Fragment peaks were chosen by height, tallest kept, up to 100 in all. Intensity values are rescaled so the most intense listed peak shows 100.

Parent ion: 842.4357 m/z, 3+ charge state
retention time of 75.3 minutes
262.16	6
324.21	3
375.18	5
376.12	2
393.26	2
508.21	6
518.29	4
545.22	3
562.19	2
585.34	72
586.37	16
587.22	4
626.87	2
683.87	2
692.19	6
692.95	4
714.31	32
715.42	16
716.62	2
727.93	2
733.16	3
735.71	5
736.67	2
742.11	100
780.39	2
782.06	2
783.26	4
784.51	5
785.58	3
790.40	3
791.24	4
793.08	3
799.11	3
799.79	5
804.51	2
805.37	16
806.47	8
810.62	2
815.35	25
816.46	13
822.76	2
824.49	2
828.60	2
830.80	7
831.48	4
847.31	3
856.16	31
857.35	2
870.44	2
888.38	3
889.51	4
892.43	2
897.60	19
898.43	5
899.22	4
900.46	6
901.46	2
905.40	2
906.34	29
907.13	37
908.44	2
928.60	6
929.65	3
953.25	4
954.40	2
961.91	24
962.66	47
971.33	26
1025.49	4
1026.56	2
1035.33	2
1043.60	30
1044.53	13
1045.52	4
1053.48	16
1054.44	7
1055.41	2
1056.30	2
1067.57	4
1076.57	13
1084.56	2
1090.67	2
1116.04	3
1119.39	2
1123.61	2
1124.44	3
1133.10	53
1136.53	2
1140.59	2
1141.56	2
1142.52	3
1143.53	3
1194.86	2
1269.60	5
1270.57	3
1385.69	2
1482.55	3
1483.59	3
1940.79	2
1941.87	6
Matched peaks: y2+ at 262.16, y3+ at 375.18, y5+ at 585.34, y6+ at 714.31, y7+ at 815.35, y8+ at 928.60, y9+ at 1043.60, y10+ at 1142.52, y12+ at 1385.69, b1+ at 393.26, b2+ at 508.21, b5+ at 805.37, b7+ at 1053.48, b8+ at 1140.59, b9+ at 1269.60, b11+ at 1482.55, b11++ at 742.11, b13++ at 856.16, b15+ at 1940.79, b15++ at 971.33, b6-H2O+ at 888.38, b12-H2O++ at 790.40, b14-H2O++ at 897.60, b15-H2O++ at 961.91, b6+ or b14++ at 906.34, y5+ iso1 at 586.37, y6+ iso1 at 715.42, b5+ iso1 at 806.47, y7+ iso1 at 816.46, y8+ iso1 at 929.65, y9+ iso1 at 1044.53, b7+ iso1 at 1054.44, y10+ iso1 at 1143.53, b9+ iso1 at 1270.57, b11+ iso1 at 1483.59
Best candidate: (tmt)-YDPSLTFSENVDLTEPIISR
ID confidence: confident
Not ruled out: none in contention
Modifications: a TMT 6/10/11-plex tag on the N-terminus; Molecular formula: C110[13C]4H178N25[15N]O38; Mass error: -1.9 ppm; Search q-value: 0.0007; Protein match: DNA replication licensing factor MCM2 (MCM2, P49736); Precursor neutral mass: 2524.285 Da; Order not fixed by the main ion series: P3-L5, T6-F7, P16-I17, S19-R20

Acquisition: This sample is of Homo sapiens origin. The proteins were cleaved with trypsin. How were the spectra acquired? On LTQ Orbitrap, using CID. MS2 resolution: low (0.5 m/z tolerance).